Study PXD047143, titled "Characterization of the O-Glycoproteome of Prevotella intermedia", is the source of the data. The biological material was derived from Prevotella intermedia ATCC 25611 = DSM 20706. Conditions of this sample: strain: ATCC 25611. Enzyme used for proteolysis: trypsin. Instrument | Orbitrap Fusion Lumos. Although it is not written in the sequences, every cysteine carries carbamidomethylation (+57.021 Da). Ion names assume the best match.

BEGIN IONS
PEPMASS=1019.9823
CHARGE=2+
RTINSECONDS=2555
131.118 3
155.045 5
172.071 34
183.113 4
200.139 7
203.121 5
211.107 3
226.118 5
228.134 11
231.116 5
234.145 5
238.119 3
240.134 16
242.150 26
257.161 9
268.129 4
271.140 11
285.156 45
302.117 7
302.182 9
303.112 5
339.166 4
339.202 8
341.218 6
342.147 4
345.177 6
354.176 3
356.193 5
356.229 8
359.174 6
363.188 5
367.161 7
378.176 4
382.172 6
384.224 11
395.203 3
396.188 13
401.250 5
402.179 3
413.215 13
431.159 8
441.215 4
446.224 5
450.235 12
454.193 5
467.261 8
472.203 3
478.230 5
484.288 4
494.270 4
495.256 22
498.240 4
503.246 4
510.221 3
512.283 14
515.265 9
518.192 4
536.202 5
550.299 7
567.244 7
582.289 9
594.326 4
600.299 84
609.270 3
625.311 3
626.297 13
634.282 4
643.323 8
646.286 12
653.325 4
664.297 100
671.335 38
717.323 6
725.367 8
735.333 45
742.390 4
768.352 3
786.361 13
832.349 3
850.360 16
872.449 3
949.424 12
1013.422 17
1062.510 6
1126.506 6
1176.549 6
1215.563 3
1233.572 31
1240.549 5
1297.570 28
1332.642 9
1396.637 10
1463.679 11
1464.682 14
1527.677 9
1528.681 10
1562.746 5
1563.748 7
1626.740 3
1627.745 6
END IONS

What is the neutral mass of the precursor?
Neutral mass = 2 × (m/z − 1.00728) = 2037.950 Da.

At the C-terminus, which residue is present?
That is lysine (K).

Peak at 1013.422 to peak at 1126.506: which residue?
Subtraction gives 113.084, which matches the residue mass of leucine or isoleucine (L/I) (113.084).

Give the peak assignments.
mz,ion
234.145,y2 +SK
363.188,y3 +E
510.221,y4 +M(+15.99)
567.244,y5 +G
664.297,y6 +P
735.333,y7 +A
850.360,y8 +D
1013.422,y9 +Y
1126.506,y10 +L
1240.549,y11 +N
1297.570,y12 +G
1396.637,y13 +V
1527.677,y14 +M
1626.740,y15 +V
172.071,b2 +GN
285.156,b3 +L
413.215,b4 +Q
512.283,b5 +V
643.323,b6 +M
742.390,b7 +V
345.177,y3-18
446.224,y4-64
503.246,y5-64
600.299,y6-64
646.286,y6-18
671.335,y7-64
717.323,y7-18
786.361,y8-64
832.349,y8-18
949.424,y9-64
1062.510,y10-64
1176.549,y11-64
1233.572,y12-64
1332.642,y13-64
1463.679,y14-64
1562.746,y15-64
155.045,b2-17
268.129,b3-17
395.203,b4-18
396.188,b4-17
494.270,b5-18
495.256,b5-17
625.311,b6-18
626.297,b6-17
725.367,b7-17
257.161,a3
484.288,a5
200.139,int(NL-28)
203.121,int(VM-28)
226.118,int(APG)
228.134,int(NL)
231.116,int(VM)
242.150,int(LQ)
271.140,int(VGN)
302.117,int(PGM(+15.99))
341.218,int(LQV)
356.193,int(NLQ)
359.174,int(QVM)
384.224,int(VGNL)
402.179,int(MVGN)
431.159,int(PGM(+15.99)E)
518.192,int(PGM(+15.99)ES)
1464.682,y14-64+i
1528.681,y14+i
1563.748,y15-64+i
1627.745,y15+i

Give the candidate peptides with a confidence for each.
GNLQVMVGNLYDAPGM(+15.99)ESK
Probability correct: 99%
Alternative assignments: none in contention

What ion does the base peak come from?
m/z: 664.297 | Ion: y6 | Description: the last 6 residues (PGMESK), charge 1+

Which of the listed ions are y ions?
y2, y3, y4, y5, y6, y7, y8, y9, y10, y11, y12, y13, y14 and y15.

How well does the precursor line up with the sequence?
Using the theoretical m/z of 1019.9823, one obtains an error of 0.0 ppm.

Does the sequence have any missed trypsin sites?
Zero missed sites.